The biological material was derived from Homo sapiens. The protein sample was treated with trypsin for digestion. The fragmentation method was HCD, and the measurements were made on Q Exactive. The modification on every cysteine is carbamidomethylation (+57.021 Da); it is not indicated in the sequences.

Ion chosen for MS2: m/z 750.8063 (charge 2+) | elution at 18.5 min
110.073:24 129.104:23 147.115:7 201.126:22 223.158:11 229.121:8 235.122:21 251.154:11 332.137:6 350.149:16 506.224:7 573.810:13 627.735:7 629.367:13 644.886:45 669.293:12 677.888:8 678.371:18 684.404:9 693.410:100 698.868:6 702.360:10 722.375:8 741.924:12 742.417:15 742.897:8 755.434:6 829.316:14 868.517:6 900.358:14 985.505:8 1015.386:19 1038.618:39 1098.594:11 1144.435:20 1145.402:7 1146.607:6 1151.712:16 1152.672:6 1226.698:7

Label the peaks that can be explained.
y4 at 506.224; y5 +Y at 669.293; y6 +C at 829.316; y7 +A at 900.358; y8 +D at 1015.386; y9 +E at 1144.435; b2 +DL at 229.121; y10-18^2+ at 627.735; a2 at 201.126

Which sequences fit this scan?
DLQEDACYNCGR
Estimated confidence: near certain

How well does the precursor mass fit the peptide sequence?
+14.1 ppm, based on a calculated m/z of 750.7957.

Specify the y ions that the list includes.
y4, y5, y6, y7, y8 and y9.

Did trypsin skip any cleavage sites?
No, none.

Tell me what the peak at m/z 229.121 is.
m/z: 229.121 | Ion: b2 | Description: the first 2 residues (DL), charge 1+